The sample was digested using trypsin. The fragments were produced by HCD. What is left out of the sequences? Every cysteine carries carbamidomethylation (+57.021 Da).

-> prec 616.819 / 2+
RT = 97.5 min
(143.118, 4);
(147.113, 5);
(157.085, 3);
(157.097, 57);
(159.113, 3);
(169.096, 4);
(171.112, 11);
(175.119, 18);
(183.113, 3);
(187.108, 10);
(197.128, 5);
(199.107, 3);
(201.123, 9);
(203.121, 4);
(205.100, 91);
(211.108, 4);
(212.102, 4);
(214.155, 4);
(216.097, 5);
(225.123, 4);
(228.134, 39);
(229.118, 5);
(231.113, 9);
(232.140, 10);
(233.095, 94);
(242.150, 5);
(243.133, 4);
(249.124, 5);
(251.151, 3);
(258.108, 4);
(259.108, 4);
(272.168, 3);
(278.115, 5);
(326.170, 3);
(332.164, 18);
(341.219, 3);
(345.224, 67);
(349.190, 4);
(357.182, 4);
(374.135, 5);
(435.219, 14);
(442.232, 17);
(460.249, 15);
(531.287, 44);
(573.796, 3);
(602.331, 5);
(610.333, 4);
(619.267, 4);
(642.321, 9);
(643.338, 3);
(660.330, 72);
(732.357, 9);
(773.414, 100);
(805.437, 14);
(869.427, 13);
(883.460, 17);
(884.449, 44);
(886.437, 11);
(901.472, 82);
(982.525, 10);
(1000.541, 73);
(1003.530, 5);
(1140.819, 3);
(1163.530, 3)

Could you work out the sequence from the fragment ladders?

The precursor sits at m/z 616.819 with charge 2+, so the neutral mass is 1231.623 Da.

y ladder from the C-terminus, baseline water + proton = 19.018:
y1 175.119: +156.101 = R
y2 232.140: +57.021 = G
y3 345.224: +113.084 = L/I
y4 460.249: +115.025 = D
y5 531.287: +71.038 = A
y6 660.330: +129.043 = E
y7 773.414: +113.084 = L/I
y8 901.472: +128.058 = Q
y9 1000.541: +99.069 = V
Intact peptide (MH+) less the final y ion: 232.09 = a gap consistent with M + T

In the b series, reading runs from the N-terminus and begins at a proton (1.007):
b2 233.095: +232.088 = a gap consistent with M + T
b3 332.164: +99.069 = V

The steps fix {232.088}VQLEADLGR, where a mass stands for residues that they leave open. Leu and Ile weigh the same, so both are written L.

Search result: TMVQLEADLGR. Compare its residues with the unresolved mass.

The gap of 232.088 is TM, calculated 232.088.
The whole peptide comes to 1231.623 Da, against 1231.623 measured.

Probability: 99%
Fragment assignments: 143.118 -> int(LG-CO) | 171.112 -> int(LG) | 175.119 -> y1 | 201.123 -> int(DL-CO) | 205.100 -> a2 | 214.155 -> int(QL-CO) | 225.123 -> int(LE-H2O) | 228.134 -> int(VQ) | 229.118 -> int(DL) | 232.140 -> y2 | 233.095 -> b2 | 242.150 -> int(QL) | 243.133 -> int(LE) | 332.164 -> b3 | 341.219 -> int(VQL) | 345.224 -> y3 | 442.232 -> int(QLEA) | 460.249 -> y4 | 531.287 -> y5 | 642.321 -> y6-H2O | 660.330 -> y6 | 773.414 -> y7 | 883.460 -> y8-H2O | 884.449 -> y8-NH3 | 901.472 -> y8 | 982.525 -> y9-H2O | 1000.541 -> y9